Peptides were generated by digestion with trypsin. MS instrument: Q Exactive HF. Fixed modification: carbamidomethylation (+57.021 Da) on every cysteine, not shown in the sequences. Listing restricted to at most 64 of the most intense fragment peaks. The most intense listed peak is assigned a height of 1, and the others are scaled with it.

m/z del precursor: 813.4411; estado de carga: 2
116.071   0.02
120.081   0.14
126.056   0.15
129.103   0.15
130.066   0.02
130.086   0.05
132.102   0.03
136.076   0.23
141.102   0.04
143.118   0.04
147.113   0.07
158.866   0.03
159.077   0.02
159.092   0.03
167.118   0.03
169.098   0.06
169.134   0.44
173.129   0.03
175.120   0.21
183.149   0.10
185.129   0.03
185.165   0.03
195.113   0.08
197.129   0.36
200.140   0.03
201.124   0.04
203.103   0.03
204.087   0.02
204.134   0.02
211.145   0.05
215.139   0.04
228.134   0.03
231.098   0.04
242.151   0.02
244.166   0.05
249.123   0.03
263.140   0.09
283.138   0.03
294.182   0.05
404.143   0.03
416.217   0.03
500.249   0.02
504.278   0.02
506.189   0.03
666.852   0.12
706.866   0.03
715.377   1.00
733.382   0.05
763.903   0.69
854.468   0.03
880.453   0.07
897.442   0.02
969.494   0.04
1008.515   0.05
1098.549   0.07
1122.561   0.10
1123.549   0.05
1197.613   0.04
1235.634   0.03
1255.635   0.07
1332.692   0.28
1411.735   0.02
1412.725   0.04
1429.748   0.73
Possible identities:
1. VPPPINQFTQTLDR [near certain, 99%]
PTMs: none
Theoretical neutral mass: 1624.8573 Da
Precursor mass error: +6.4 ppm
Explained intensity: 73%
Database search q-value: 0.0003
Annotation: immonium F at 120.081, internal PP-CO at 167.118, a2 at 169.134, y1 at 175.120, internal PI-CO at 183.149, internal PP at 195.113, b2 at 197.129, internal IN-CO at 200.140, internal PI at 211.145, internal TL at 215.139, internal IN at 228.134, internal FT at 249.123, b3 at 294.182, y4 at 504.278, y11^2 at 666.852, y12-NH3^2 at 706.866, y12^2 at 715.377, y6 at 733.382, y13^2 at 763.903, y7 at 880.453, y8 at 1008.515, y9 at 1122.561, y10 at 1235.634, y11 at 1332.692, y12-H2O at 1411.735, y12-NH3 at 1412.725, y12 at 1429.748